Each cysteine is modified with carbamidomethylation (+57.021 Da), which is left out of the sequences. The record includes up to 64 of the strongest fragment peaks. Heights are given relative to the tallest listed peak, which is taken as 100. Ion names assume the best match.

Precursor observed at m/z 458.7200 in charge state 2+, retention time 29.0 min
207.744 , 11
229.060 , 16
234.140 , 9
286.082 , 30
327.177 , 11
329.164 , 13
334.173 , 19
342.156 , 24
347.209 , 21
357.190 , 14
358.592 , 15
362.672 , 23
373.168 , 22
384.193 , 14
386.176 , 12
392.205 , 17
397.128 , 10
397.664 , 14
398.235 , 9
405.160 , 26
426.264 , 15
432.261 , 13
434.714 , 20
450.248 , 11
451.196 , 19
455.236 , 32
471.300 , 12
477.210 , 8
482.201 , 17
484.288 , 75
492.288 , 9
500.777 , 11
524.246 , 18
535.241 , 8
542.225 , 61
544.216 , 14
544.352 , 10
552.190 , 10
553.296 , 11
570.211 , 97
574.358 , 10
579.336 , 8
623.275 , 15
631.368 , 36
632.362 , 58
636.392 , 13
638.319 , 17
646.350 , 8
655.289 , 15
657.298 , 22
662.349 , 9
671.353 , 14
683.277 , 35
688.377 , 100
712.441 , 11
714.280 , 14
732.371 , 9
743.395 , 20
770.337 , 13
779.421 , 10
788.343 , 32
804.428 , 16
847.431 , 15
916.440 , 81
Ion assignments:
484.288,y4
631.368,y5
688.377,y6
229.060,b2
286.082,b3
570.211,b5
342.156,b6²⁺
770.337,b7
671.353,y6-NH3
384.193,y7-H2O²⁺
916.440,p
Candidates:
1. MN(-17.03)GFHISK (55%)
2. anything else (45%)

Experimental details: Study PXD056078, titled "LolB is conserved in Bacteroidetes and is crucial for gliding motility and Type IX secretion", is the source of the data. The sample material stems from Flavobacterium johnsoniae. Proteolytic enzyme: trypsin. The mass spectrometer used for acquisition was timsTOF Pro.